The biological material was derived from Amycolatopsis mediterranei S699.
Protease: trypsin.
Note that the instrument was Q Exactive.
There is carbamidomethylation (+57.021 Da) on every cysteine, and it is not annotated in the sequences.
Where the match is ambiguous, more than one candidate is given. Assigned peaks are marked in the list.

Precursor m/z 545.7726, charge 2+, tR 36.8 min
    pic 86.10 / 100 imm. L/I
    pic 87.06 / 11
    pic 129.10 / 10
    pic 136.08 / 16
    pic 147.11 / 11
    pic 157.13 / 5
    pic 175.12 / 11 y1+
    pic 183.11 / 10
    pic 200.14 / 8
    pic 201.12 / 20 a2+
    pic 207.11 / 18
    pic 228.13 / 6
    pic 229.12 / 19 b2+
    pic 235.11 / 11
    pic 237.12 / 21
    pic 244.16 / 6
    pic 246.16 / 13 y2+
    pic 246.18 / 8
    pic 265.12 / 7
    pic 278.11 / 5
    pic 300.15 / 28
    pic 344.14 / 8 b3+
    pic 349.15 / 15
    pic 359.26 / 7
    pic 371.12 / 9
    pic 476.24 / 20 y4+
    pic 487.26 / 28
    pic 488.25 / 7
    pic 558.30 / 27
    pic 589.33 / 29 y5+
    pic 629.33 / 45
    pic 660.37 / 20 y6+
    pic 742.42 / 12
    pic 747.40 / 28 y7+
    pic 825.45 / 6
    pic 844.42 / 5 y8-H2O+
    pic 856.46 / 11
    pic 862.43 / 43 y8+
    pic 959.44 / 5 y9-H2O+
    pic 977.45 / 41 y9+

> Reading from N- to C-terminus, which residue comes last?
R = arginine.

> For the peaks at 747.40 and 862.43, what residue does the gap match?
Observed 115.03, residue mass 115.03, matched to aspartate (D).

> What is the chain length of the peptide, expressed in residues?
The peptide has 10 residues.

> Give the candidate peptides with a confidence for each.
IDDSALTEAR
Probability: 99%
Looks chimeric with: AYNLAAPASGR, charge 2, m/z 545.79; its peaks: b2+ 235.11, b3+ 349.15, y5+ 487.26, y6+ 558.30, y7+ 629.33, y8+ 742.42, y9+ 856.46